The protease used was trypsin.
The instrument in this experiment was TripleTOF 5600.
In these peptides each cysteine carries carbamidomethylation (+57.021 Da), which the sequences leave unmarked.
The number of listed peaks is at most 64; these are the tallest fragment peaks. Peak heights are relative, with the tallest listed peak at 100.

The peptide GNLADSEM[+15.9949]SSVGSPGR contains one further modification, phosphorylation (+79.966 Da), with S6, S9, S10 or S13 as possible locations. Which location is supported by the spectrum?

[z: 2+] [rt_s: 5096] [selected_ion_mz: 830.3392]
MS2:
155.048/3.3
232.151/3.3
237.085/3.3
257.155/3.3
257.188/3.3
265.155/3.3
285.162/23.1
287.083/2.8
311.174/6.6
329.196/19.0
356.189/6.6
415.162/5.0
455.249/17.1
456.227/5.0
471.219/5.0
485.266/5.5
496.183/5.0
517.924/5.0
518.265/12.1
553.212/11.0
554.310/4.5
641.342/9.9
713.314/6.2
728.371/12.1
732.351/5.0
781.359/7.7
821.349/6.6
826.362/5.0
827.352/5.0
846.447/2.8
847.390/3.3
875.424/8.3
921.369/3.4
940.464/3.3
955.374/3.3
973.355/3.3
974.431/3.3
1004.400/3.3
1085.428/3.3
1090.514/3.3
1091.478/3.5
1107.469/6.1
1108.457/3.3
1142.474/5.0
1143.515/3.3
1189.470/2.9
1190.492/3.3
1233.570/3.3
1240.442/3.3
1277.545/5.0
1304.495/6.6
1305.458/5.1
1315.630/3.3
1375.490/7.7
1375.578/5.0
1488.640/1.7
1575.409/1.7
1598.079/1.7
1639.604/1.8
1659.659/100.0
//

The site turns out to be S13: GNLADSEM[+15.9949]SSVGS[+79.9663]PGR. y4 at 496.183, y5 at 553.212 and b11 at 1107.469 will fit S13 but will not fit S10. The fragment evidence, y4 at 496.183, y5 at 553.212 and b11 at 1107.469, agrees with S13 but not with S9. Compatible with y4 at 496.183, y5 at 553.212 and b11 at 1107.469: S13. Not compatible: S6.

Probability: 0.99
Ion assignments: 155.048 = b2-NH3 | 285.162 = b3 | 329.196 = y3 | 356.189 = b4 | 471.219 = b5 | 496.183 = y4 | 553.212 = y5 | 554.310 = y6-H3PO4 | 641.342 = y7-H3PO4 | 728.371 = y8-H3PO4 | 781.359 = precursor-H3PO4++ | 821.349 = precursor-H2O++ | 826.362 = y8 | 875.424 = y9-H3PO4 | 921.369 = b9 | 955.374 = y9-H2O | 1091.478 = y11-H3PO4 | 1107.469 = b11 | 1189.470 = y11 | 1277.545 = y13-H3PO4 | 1304.495 = y12 | 1488.640 = y14